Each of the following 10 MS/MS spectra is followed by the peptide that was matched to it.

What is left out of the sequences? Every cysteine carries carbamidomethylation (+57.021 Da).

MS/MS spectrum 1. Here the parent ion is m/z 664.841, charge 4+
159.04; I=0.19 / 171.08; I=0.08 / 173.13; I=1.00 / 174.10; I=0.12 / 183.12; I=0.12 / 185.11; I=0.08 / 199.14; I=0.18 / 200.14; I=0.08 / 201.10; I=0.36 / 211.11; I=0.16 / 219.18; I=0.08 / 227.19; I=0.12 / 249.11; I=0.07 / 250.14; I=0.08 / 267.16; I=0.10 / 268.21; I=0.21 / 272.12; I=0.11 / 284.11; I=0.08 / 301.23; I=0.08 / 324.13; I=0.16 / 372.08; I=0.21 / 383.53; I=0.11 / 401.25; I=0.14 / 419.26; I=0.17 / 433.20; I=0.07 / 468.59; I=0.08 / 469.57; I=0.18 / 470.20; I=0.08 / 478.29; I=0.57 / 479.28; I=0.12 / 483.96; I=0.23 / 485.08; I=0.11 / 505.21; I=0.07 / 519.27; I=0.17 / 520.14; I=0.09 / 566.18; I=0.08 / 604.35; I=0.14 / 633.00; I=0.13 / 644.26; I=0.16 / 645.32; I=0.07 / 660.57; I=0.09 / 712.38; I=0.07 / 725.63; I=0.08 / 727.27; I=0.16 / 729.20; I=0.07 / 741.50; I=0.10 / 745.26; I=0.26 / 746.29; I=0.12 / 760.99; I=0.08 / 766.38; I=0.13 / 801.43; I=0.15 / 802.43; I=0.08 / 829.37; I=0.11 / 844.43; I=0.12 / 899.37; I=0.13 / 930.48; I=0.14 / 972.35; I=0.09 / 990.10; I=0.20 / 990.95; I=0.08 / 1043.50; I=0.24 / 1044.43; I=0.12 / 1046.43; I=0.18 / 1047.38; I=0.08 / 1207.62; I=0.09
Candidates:
1) TVAYHEAGHAVAGWYLEHADPLLK(+8) (prob. 0.99)
Backbone bonds with an ion: 12 of 23
Organism: Homo sapiens
What each peak is: 173.13: a2+ | 478.29: y4+ | 201.10: b2+ | 1043.50: y9+ or y19++ | 483.96: b9++ or y12+++ | 268.21: y2+ | 159.04: immonium W | 519.27: b10++ | 727.27: b20+++ | 801.43: y7+ | 930.48: y8+ | 401.25: y7++ | 633.00: b13++ | 479.28: y4+ 13C | 183.12: b2-H2O+ | 272.12: b3+ | 829.37: b8+ | 741.50: y20+++ | 660.57: precursor-H2O++++ | 1207.62: b12+ | 802.43: y7+ 13C | 250.14: y2-H2O+ | 760.99: y13++

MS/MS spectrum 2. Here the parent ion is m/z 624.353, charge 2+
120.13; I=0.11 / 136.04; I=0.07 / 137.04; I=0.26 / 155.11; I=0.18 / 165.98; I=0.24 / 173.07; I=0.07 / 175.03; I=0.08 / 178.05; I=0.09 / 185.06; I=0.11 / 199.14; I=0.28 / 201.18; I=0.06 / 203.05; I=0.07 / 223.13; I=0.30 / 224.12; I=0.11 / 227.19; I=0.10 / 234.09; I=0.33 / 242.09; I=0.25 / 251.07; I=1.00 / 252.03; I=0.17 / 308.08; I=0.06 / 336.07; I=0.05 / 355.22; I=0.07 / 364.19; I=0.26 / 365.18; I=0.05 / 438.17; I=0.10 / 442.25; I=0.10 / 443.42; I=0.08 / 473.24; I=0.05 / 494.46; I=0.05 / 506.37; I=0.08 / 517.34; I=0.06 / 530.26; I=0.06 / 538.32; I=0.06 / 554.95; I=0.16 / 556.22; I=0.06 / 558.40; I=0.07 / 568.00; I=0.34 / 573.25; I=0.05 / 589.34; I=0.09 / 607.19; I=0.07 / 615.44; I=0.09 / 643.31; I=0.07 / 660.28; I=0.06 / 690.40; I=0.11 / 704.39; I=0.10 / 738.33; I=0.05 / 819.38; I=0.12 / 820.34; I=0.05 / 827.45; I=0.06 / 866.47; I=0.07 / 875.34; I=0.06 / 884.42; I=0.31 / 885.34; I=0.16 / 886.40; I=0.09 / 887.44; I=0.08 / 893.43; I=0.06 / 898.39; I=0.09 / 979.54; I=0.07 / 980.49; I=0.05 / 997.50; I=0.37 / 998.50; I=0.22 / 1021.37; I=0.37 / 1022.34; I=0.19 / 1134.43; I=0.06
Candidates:
1) LHLGHTFSLSK(+8) (prob. 0.99)
Backbone bonds with an ion: 10 of 10
Organism: Homo sapiens
What each peak is: 251.07: b2+ | 997.50: y9+ | 568.00: y10++ | 884.42: y8+ | 223.13: a2+ | 364.19: b3+ | 137.04: y1-H2O+ | 242.09: y2+ | 998.50: y9+ 13C | 155.11: y1+ | 885.34: y8+ 13C | 690.40: y6+ | 120.13: immonium F | 442.25: y4+ | 615.44: precursor-H2O++ | 589.34: y5+ | 866.47: y8-H2O+ | 355.22: y3+ | 979.54: y9-H2O+ | 558.40: b5+ | 530.26: a5+ | 875.34: b8-H2O+ | 827.45: y7+ | 893.43: b8+ | 1134.43: y10+ | 365.18: b3+ 13C

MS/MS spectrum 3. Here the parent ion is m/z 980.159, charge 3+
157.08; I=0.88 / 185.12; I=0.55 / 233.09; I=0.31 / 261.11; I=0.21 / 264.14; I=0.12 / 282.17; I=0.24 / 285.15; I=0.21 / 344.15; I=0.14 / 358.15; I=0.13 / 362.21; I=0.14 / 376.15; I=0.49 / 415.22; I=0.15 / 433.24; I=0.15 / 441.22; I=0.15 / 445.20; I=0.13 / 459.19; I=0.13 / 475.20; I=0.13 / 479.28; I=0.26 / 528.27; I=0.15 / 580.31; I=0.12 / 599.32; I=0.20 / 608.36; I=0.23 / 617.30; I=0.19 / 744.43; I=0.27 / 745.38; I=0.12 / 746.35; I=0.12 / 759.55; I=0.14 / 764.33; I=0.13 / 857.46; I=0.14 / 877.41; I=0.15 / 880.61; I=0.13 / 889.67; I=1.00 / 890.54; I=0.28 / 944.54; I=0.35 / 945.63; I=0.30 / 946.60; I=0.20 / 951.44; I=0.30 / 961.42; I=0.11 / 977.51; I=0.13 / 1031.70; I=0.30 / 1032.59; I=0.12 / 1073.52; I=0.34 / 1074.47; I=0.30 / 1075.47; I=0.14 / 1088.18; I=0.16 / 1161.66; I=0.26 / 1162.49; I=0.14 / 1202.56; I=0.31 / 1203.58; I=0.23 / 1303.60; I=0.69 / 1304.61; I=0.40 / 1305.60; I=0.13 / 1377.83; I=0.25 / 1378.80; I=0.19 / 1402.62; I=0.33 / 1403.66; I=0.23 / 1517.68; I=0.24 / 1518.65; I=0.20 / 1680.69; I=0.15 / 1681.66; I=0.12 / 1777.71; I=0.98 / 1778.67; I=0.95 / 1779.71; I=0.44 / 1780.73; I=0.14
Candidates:
1) SPPYTAFLGNLPYDVTEESIK(+8)EFFR(+10) (prob. 0.99)
Backbone bonds with an ion: 18 of 24
Organism: Homo sapiens
What each peak is: 889.67: y14++ | 1777.71: y14+ | 1778.67: y14+ 13C | 157.08: a2+ | 1303.60: y10+ | 185.12: y1+ or b2+ | 1304.61: y10+ 13C | 944.54: y7+ | 1073.52: y8+ | 1402.62: y11+ | 1202.56: y9+ | 951.44: y24+++ | 1031.70: y17++ | 744.43: y5+ | 479.28: y3+ | 1161.66: b11+ or y19++ | 1377.83: y23++ or b24++ | 282.17: b3+ | 1517.68: y12+ | 1403.66: y11+ 13C | 608.36: y4+ | 1203.58: y9+ 13C | 1518.65: y12+ 13C | 599.32: b6-H2O+ | 617.30: b6+ | 1088.18: y18++ | 528.27: b5-H2O+ | 1680.69: y13+ | 877.41: b8+ | 857.46: y6+ | 759.55: y12++ | 880.61: y14-H2O++ or y22-H2O+++ | 764.33: b7+ | 445.20: b4+ | 264.14: b3-H2O+ | 1681.66: y13+ 13C | 745.38: y5+ 13C

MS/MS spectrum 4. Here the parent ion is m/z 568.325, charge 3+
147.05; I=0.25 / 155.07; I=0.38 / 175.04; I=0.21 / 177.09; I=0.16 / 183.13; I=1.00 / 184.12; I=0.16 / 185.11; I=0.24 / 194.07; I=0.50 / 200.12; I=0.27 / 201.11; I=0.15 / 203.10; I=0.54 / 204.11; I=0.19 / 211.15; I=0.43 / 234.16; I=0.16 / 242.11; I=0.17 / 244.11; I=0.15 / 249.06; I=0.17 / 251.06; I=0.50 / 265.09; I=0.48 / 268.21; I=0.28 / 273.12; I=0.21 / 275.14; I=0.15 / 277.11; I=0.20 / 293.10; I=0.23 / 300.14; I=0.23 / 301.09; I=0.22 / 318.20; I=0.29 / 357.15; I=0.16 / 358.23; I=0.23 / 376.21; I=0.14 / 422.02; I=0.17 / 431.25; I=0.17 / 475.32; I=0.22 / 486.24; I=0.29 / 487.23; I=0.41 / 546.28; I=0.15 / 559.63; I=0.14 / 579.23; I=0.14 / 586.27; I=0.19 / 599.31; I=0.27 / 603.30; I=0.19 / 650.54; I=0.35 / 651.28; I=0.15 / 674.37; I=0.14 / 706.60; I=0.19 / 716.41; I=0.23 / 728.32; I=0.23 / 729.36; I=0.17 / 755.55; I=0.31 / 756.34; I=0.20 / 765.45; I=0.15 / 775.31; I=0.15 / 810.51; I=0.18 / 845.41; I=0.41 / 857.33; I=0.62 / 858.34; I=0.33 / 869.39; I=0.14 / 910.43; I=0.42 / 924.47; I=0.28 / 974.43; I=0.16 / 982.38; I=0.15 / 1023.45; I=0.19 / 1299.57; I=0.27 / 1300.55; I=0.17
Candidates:
1) GK(+8)PIFEVNK(+8)QDIYK(+8) (prob. 0.99)
Backbone bonds with an ion: 10 of 13
Organism: Homo sapiens
What each peak is: 203.10: b4++ | 194.07: b2+ | 155.07: y1+ | 650.54: y10++ | 755.55: y12++ | 318.20: y2+ | 924.47: y7+ | 1299.57: y10+ | 300.14: y2-H2O+ | 273.12: b3-H2O+ | 1023.45: y8+ | 810.51: y6+ | 1300.55: y10+ 13C | 431.25: y3+ | 177.09: b2-NH3+ | 546.28: y4+ | 579.23: b10++ | 674.37: y5+ | 376.21: a4+

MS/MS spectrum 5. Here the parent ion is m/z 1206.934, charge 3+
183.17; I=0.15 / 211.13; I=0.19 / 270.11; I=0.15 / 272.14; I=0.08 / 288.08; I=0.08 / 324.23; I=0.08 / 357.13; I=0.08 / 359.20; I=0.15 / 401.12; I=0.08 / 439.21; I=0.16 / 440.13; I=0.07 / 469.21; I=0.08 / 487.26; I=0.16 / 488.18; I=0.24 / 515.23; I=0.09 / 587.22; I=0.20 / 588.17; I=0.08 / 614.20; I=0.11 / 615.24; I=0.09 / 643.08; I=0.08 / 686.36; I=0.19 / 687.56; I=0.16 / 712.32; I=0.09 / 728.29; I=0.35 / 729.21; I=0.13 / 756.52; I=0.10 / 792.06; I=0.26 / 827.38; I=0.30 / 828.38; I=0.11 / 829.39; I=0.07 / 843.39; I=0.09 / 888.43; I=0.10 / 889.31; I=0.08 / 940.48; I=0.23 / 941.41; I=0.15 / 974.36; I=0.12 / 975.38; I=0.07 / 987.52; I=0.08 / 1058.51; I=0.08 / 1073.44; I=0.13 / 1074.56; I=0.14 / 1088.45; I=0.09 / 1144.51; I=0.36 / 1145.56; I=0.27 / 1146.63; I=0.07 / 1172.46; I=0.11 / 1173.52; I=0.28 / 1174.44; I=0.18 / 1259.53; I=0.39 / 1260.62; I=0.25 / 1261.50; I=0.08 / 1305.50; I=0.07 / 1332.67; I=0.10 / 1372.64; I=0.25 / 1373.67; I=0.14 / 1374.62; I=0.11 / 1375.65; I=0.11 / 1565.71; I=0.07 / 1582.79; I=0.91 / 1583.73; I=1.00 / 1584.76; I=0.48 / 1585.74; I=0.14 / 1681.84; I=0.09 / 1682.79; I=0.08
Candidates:
1) SSLAQPQMMVVSDVADMFVPLLDGFLVNVNESR(+10) (prob. 0.99)
Backbone bonds with an ion: 18 of 32
Organism: Homo sapiens
What each peak is: 1583.73: y14+ 13C | 1582.79: y14+ | 1259.53: y11+ or b12+ | 1144.51: y10+ | 728.29: y6+ | 827.38: y7+ | 1145.56: y10+ 13C | 792.06: y14++ | 1372.64: y12+ | 940.48: y8+ | 487.26: b5+ | 359.20: b4+ | 941.41: y8+ 13C | 270.11: b3-H2O+ | 1373.67: y12+ 13C | 729.21: y6+ 13C | 1073.44: b10+ or y19++ | 974.36: b9+ | 1172.46: b11+ | 614.20: y5+ | 828.38: y7+ 13C | 843.39: b8+ | 1681.84: y15+ | 515.23: y4+ | 712.32: b7+ | 288.08: b3+ | 401.12: y3+ | 1058.51: b20-H2O++ | 469.21: b5-H2O+ | 1682.79: y15+ 13C | 272.14: y2+ | 975.38: b9+ 13C | 1565.71: y14-NH3+

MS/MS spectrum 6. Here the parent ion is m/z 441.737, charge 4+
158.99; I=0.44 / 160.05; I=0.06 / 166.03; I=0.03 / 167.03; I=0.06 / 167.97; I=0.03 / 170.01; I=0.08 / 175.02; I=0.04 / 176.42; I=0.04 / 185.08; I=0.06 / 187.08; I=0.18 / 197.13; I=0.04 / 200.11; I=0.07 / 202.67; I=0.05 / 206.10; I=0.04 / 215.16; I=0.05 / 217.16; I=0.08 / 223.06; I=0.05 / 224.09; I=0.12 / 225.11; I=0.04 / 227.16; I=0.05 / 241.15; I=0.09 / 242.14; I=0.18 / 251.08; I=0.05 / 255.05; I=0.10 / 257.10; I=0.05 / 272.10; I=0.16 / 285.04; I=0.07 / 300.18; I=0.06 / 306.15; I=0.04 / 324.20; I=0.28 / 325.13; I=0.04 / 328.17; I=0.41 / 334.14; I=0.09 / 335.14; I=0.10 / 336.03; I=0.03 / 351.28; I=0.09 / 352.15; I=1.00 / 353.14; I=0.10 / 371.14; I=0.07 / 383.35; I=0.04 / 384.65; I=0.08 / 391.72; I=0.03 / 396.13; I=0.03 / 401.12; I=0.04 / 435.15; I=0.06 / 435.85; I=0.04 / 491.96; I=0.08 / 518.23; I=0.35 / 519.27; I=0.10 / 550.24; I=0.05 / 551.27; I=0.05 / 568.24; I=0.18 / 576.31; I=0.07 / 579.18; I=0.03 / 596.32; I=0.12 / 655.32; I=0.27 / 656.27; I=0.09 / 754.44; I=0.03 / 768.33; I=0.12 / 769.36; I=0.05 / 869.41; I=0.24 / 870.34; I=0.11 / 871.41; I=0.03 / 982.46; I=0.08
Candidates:
1) R(+10)GQPFWLTLHFEGR(+10) (prob. 0.99)
Backbone bonds with an ion: 11 of 13
Organism: Homo sapiens
What each peak is: 352.15: b3+ | 158.99: immonium W | 328.17: y8+++ or y5++ | 518.23: y4+ | 324.20: a3+ | 655.32: y5+ | 869.41: y7+ | 568.24: a5+ | 242.14: y2+ | 224.09: b2+ | 768.33: y6+ | 596.32: b5+ | 870.34: y7+ 13C | 519.27: y4+ 13C | 335.14: b3-NH3+ | 656.27: y5+ 13C | 334.14: b3-H2O+ | 491.96: y8++ | 982.46: y8+ | 371.14: y3+ | 185.08: y1+ | 435.15: y7++ | 769.36: y6+ 13C | 206.10: b2-H2O+ | 391.72: b6++

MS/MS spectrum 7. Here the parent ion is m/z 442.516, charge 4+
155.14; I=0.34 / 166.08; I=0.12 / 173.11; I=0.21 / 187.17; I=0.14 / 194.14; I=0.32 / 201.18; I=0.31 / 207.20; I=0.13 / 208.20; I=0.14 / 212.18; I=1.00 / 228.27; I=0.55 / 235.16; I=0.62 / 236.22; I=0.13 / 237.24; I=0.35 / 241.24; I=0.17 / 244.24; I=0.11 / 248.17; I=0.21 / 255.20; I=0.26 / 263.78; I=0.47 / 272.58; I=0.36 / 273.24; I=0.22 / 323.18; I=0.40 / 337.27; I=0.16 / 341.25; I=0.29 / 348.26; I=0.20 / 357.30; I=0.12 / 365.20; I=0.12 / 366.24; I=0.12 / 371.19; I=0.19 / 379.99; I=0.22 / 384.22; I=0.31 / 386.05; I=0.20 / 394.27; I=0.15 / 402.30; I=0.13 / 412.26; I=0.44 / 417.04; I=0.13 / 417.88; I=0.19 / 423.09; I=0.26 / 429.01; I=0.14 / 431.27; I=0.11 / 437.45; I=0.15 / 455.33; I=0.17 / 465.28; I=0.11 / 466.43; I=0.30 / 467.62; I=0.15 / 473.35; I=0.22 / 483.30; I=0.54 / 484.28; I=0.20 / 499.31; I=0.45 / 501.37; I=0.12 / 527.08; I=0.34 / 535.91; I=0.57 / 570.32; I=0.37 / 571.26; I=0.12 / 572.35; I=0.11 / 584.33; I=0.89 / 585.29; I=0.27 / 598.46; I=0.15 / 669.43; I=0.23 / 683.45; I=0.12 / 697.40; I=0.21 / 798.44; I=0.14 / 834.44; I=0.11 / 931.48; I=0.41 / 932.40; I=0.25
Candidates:
1) K(+8)K(+8)EVAGAK(+8)PHITAAEGK(+8) (prob. 0.99)
Backbone bonds with an ion: 14 of 16
Organism: Homo sapiens
What each peak is: 212.18: y2+ | 584.33: y6+ | 535.91: b10++ | 483.30: y5+ | 499.31: y15+++ | 412.26: y4+ | 931.48: y9+ | 570.32: y11++ | 155.14: y1+ | 194.14: y2-H2O+ | 466.43: y9++ | 341.25: y3+ | 585.29: y6+ 13C | 255.20: b2-H2O+ | 932.40: y9+ 13C | 669.43: b13-H2O++ | 473.35: a4+ | 273.24: b2+ | 697.40: y7+ | 484.28: y5+ 13C | 417.88: y8++ | 394.27: y4-H2O+ | 598.46: y12++ | 402.30: b3+ | 683.45: y14++ or b7-NH3+ | 501.37: b4+ | 834.44: y8+ | 465.28: y5-H2O+

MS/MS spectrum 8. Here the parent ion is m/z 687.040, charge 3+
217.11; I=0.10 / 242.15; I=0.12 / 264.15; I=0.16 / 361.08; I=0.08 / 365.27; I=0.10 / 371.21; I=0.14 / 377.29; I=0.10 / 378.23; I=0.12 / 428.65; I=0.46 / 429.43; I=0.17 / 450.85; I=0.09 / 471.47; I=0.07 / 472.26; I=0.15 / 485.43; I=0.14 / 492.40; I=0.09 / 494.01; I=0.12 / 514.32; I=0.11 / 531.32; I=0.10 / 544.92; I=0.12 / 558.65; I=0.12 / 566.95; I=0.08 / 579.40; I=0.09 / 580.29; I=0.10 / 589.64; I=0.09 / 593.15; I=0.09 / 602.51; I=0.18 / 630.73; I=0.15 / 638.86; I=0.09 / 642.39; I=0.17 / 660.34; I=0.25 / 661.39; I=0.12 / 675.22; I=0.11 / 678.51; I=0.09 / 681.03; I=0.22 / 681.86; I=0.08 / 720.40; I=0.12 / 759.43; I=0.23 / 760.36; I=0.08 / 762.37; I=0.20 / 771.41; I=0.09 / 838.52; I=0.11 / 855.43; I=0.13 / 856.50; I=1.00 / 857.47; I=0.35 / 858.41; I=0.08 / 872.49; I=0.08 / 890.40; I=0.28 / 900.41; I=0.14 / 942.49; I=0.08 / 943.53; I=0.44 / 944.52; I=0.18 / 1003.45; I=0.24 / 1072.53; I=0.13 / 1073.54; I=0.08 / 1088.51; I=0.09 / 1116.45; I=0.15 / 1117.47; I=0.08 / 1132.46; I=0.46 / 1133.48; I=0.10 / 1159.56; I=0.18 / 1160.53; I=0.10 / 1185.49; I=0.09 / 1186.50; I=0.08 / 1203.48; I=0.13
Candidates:
1) R(+10)PNK(+8)QEESESPVER(+10)PLK(+8) (prob. 0.99)
Backbone bonds with an ion: 11 of 16
Organism: Homo sapiens
What each peak is: 856.50: y7+ | 428.65: y7++ | 943.53: y8+ | 857.47: y7+ 13C | 660.34: y5+ | 759.43: y6+ | 681.03: precursor-H2O+++ | 944.52: y8+ 13C | 602.51: b10++ | 1159.56: y10+ | 642.39: b5+ or y5-H2O+ | 264.15: b2+ | 472.26: y8++ | 1116.45: b9+ | 485.43: b8-H2O++ | 900.41: b7+ | 1072.53: y9+ | 1203.48: b10+ | 661.39: y5+ 13C | 558.65: b9++ | 378.23: b3+ | 838.52: y7-H2O+ | 514.32: b4+ or y4-NH3+ | 580.29: y10++ | 365.27: y3+ | 531.32: y4+ | 1160.53: y10+ 13C | 450.85: b7++ | 1185.49: b10-H2O+ | 771.41: b6+ | 1117.47: b9+ 13C | 361.08: b3-NH3+ | 1073.54: y9+ 13C | 872.49: a7+ | 760.36: y6+ 13C

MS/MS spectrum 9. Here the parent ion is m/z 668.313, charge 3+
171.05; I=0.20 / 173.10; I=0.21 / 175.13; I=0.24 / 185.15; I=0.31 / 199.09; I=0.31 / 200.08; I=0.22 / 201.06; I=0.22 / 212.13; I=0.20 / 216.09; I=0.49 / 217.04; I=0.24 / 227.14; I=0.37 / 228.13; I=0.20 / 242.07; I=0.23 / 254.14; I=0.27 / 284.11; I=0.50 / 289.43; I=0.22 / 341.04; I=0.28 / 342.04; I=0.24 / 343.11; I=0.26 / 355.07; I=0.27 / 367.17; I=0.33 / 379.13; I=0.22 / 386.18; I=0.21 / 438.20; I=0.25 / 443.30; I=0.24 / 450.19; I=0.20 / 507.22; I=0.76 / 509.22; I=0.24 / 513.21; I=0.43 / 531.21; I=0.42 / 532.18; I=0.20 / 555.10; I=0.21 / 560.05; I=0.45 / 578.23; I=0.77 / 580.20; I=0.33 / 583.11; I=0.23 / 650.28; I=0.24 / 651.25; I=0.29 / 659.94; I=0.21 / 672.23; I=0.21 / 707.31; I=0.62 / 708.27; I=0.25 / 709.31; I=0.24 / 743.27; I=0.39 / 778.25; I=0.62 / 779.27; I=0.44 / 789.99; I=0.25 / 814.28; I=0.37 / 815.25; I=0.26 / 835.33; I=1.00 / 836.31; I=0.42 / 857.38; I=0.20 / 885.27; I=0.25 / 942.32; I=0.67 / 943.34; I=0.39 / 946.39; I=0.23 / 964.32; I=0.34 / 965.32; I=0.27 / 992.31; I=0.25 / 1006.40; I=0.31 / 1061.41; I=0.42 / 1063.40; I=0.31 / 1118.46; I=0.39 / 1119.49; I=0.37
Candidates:
1) YPGPDAAAAAGPEGAEAGAHGR(+10) (prob. 0.99)
Backbone bonds with an ion: 15 of 21
Organism: Homo sapiens
What each peak is: 835.33: y9+ | 578.23: y6+ | 507.22: y5+ | 942.32: b11+ | 707.31: y7+ | 778.25: y8+ | 560.05: y12++ | 836.31: y9+ 13C | 531.21: y11++ | 1061.41: y11+ | 743.27: b8+ | 943.34: b11+ 13C | 1118.46: y12+ | 814.28: b9+ | 964.32: y10+ | 185.15: y1+ | 254.14: y5++ | 708.27: y7+ 13C | 885.27: b10+ | 443.30: b10++ | 583.11: b6-H2O+ | 946.39: y10-H2O+ | 242.07: y2+ | 379.13: y3+ | 672.23: b7+ | 450.19: y4+ | 857.38: a10+

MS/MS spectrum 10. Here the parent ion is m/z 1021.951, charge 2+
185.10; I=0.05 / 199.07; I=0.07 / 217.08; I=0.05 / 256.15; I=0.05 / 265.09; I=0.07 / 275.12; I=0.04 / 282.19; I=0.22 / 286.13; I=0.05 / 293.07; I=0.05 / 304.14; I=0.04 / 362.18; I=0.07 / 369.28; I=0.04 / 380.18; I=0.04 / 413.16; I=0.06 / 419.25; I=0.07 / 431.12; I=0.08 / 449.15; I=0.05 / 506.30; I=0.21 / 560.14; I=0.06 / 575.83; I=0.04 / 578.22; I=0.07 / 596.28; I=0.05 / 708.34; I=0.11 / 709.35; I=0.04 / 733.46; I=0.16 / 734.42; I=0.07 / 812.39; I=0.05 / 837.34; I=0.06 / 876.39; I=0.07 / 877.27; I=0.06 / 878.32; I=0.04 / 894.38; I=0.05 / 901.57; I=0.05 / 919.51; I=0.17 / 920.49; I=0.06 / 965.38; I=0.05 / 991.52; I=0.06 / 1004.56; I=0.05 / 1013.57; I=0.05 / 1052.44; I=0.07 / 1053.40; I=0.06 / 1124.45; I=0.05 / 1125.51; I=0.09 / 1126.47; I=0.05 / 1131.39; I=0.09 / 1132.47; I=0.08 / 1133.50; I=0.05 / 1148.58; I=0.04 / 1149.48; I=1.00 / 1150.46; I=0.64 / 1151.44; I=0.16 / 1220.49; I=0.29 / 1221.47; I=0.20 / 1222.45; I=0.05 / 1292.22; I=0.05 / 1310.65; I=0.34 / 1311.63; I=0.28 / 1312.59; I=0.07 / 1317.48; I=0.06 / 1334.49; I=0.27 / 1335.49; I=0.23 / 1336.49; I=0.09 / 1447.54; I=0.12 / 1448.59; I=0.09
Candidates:
1) EYSSELNAPSQESDSHPR(+10) (prob. 0.99)
Backbone bonds with an ion: 14 of 17
Organism: Homo sapiens
What each peak is: 1149.48: y10+ | 1150.46: y10+ 13C | 1220.49: y11+ | 1334.49: y12+ | 282.19: y2+ | 506.30: y4+ | 1221.47: y11+ 13C | 1447.54: y13+ | 708.34: y6+ | 1131.39: y10-H2O+ | 1448.59: y13+ 13C | 876.39: b8-H2O+ | 1052.44: y9+ | 578.22: b5-H2O+ | 419.25: y3+ | 362.18: b3-H2O+ | 991.52: b9+ | 837.34: y7+ | 1053.40: y9+ 13C | 894.38: b8+ | 965.38: y8+ | 293.07: b2+ | 185.10: y1+ | 596.28: b5+ | 449.15: b4-H2O+ | 380.18: b3+ | 275.12: b2-H2O+

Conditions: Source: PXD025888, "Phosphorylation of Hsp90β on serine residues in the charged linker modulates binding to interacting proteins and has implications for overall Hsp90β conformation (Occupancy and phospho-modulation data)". Species: Homo sapiens. The instrument in this experiment was Orbitrap Fusion. MS2 resolution: low (0.5 m/z tolerance).